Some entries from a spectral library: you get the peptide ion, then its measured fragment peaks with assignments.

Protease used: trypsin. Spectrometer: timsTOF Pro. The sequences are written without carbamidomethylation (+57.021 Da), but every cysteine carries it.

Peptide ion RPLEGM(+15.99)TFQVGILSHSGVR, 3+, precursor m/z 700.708
227.063 7
286.173 6
305.181 6
312.158 6
324.229 6
346.200 12
361.245 6
378.214 8 y7^2
378.688 6
392.191 6 b7-H2O^2
393.184 7
399.129 6
401.165 6
401.196 8 b7^2
416.217 6
417.213 7
435.749 7
451.729 8
456.206 6
463.263 10 y9^2
466.246 8
483.248 7
491.203 8
496.283 8 b4
504.176 7
507.181 9
511.128 6
513.293 7
515.747 6
524.763 7
526.574 6
527.760 6
527.781 7
533.787 8
538.762 6 b9^2
547.788 8
553.312 6 b5
554.294 35
555.234 6
563.729 6
569.317 7
570.264 8
570.810 6
576.779 6
577.315 7
579.268 7
584.297 17
584.806 10
588.294 7 b10^2
611.393 6
618.305 7
624.320 9 y6-H2O
627.311 12
637.360 6
642.330 61 y6
660.837 6
662.352 11
668.347 7
670.357 14
674.385 7
694.373 8
695.038 7
696.028 8
698.398 8
715.397 9
748.375 6
755.412 51 y7
780.907 6
783.376 15 b7-H2O
801.388 51 b7
829.436 21
833.929 7
836.403 6
841.424 6
869.496 6
890.376 8
895.443 6
924.533 6
925.518 33 y9
943.524 6
943.562 7
948.456 20 b8
951.464 6
996.498 7
1012.511 22 b9-CH4SO
1012.549 8
1024.586 15 y10
1025.586 18 y10 13C
1057.552 9
1058.543 10
1059.554 10
1076.516 39 b9
1101.558 7
1149.594 12
1169.594 25
1185.601 18
1232.609 26 b11
1318.708 7
2036.107 30
2100.097 100 precursor
How sure: 99%

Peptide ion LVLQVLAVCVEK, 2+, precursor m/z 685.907
213.153 4
213.162 20 b2
240.133 18
270.179 9
279.174 16
310.211 11
320.200 11
328.199 4
333.148 4
341.216 23 int VLQ
342.224 17
360.604 23
369.212 24
376.232 8
410.281 23
411.165 19
427.202 8
445.221 9
447.148 11
454.296 16 b4
455.298 22
463.301 12
483.261 4
488.218 16 int VCVE
494.291 7
511.320 10
514.784 16 y9-NH3^2
518.229 10 y4-NH3
519.291 6
535.253 31 y4
543.284 9
545.263 7
553.360 5 b5
553.382 12
567.262 18
587.388 5
591.742 4
596.401 14
609.325 5
624.404 10
634.320 30 y5
635.360 15
649.862 8
654.896 16
657.338 9
657.382 7
662.312 17
673.350 9
673.427 9
675.356 13
677.905 21
678.331 16
683.342 10
691.036 11
691.350 8
705.353 57 y6
705.414 9
715.338 4
737.492 16 b7
776.350 5
787.464 6
797.503 9
809.478 5
812.478 12
818.344 9
818.443 100 y7
818.474 7
826.409 7
878.010 13
878.484 7
882.436 7
887.556 5
916.495 4
917.511 88 y8
918.469 6
987.417 6
1028.543 9 y9-NH3
1029.540 14
1045.563 33 y9
1099.541 10
1101.688 5
1158.638 21 y10
1159.658 24
1333.111 9
1441.439 15
1478.677 11
1490.943 19
1515.651 6
1554.301 9
1621.423 6
How sure: 99%

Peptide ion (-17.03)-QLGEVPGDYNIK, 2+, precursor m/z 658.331
225.122 3 b2
228.136 1
254.147 2 a3
261.149 1
262.137 1
270.107 5 int PGD
282.144 2 b3
302.143 1
323.129 1
357.212 1 y3-NH3
367.122 1
372.165 3
383.195 4
397.709 2
402.178 1
403.703 13 y7^2
404.717 3
405.171 5
407.185 2
411.162 1
411.185 15 b4
436.637 1
443.704 1
444.711 2
450.195 1
452.222 3
455.177 1
457.179 2
457.203 1
461.244 2
461.723 2
465.250 1
468.765 2
480.208 2
481.216 2
484.317 3
488.770 2
494.752 2
503.227 1
504.246 1
519.229 5
521.215 3
522.267 2
522.743 1
530.193 11
531.211 1
536.254 2
536.337 2
537.301 9 y4
546.257 1
547.212 21 int PGDYN
548.196 3
549.209 3
553.271 1
560.245 1
567.225 1
578.810 2
579.373 2
590.753 2
595.385 1
605.269 2
607.272 1
613.655 2
620.270 1
620.341 1
630.292 2
632.301 6
632.318 2
644.274 1
645.977 2
649.822 1
651.328 1
652.319 1
660.297 13 int PGDYNI
661.358 1
665.299 2
677.314 2
679.313 1
679.400 2
679.873 1
684.360 2
698.366 1
709.348 12 y6
758.355 4
759.378 2
765.453 3
771.913 3
779.397 2
806.401 100 y7
808.169 2
821.383 1
836.934 2
844.310 2
856.441 1
893.442 3
905.476 7 y8
905.546 1
970.461 1
1039.982 1
1428.773 7
How sure: 99%

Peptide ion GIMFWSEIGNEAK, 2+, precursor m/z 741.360
233.163 6
242.184 2
251.120 2
261.159 6
302.151 5 b3
326.171 2
329.180 1 y3-H2O
334.155 1
369.175 1
374.245 1
414.197 1 int EIGN
422.227 2
426.198 1
443.198 1
449.220 3 b4
461.233 1 y4
480.280 3
501.229 1 y5-NH3
502.179 1
518.256 6 y5
522.216 2
545.769 2
555.257 1
595.309 2
608.310 1
616.341 1
629.275 2
631.336 7 y6
635.299 2 b5
647.286 1
655.307 2
682.339 3
698.297 2
716.309 2
722.329 1 b6
732.847 1 precursor-NH3^2
743.396 2
748.321 2
760.380 6 y7
760.403 1
777.350 2
783.385 9
783.408 2
789.368 2
829.401 2 y8-H2O
835.392 2
845.364 1
846.375 1
847.413 27 y8
863.371 3
894.412 3
912.426 19
936.436 2
944.442 1
962.452 4
969.463 1
1011.498 7
1015.476 1 y9-H2O
1015.498 3
1016.472 3 y9-NH3
1033.492 18 y9
1090.533 4
1099.501 3
1108.548 100
1180.560 12 y10
1212.592 2
1213.608 2
1221.635 13
1312.605 1
1462.749 4
1479.762 7
How sure: 99%